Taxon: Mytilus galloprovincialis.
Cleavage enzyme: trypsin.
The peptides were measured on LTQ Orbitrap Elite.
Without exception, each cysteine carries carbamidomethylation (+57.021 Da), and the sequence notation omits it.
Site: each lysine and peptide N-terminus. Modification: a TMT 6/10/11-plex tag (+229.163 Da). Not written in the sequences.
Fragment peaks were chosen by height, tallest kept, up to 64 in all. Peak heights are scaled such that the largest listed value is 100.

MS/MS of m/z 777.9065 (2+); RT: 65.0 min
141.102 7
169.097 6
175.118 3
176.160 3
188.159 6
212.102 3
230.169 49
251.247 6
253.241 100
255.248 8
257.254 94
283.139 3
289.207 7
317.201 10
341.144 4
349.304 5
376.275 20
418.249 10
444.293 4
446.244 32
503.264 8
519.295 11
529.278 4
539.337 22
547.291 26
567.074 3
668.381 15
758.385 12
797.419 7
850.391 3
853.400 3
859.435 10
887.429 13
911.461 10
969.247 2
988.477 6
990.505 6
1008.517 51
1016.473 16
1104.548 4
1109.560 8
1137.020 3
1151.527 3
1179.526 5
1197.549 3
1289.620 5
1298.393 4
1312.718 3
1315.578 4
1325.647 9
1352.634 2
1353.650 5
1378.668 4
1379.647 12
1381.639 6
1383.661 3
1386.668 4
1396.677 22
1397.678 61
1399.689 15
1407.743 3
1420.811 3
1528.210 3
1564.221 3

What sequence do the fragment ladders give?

Neutral precursor mass: 1553.798 Da, from m/z 777.9065 at charge 2+.

y series, read from the C-terminus, starting from water plus a proton (19.018):
y1 376.275: +357.257 = K(+229.16)
y2 539.337: +163.062 = Y
y3 668.381: +129.044 = E
y4 797.419: +129.038 = E
y5 911.461: +114.042 = N
y6 1008.517: +97.056 = P
y7 1109.560: +101.043 = T
Beyond the last y ion, up to the whole peptide (MH+): 445.25 = a gap that may be D + T, or E + S, after taking off the terminal +229.16 (this step gives no order)

b series, read from the N-terminus, beginning at a proton (1.007):
b1 317.201: +316.194 = S with the terminal +229.16
b2 446.244: +129.043 = E
b3 547.291: +101.047 = T
b5 758.385: +211.094 = a gap that may be N + P (this step gives no order)
b6 887.429: +129.044 = E
b7 1016.473: +129.044 = E
b8 1179.526: +163.053 = Y
The whole peptide (MH+ - H2O) lies 357.27 above the last b ion, matching K(+229.16)

The match is the peptide SETPNEEYK. Its calculated mass is 1553.798 Da.

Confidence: almost certain, 99%
Peaks accounted for:
tag ion 230.169
a1 289.207
b1 317.201
PNE internal 341.144
y1 376.275
a2 418.249
b2 446.244
a3 519.295
b3-H2O 529.278
y2 539.337
b3 547.291
y3 668.381
b5 758.385
y4 797.419
a6 859.435
b6 887.429
y5 911.461
a7 988.477
y6-H2O 990.505
y6 1008.517
b7 1016.473
y7 1109.560
b8 1179.526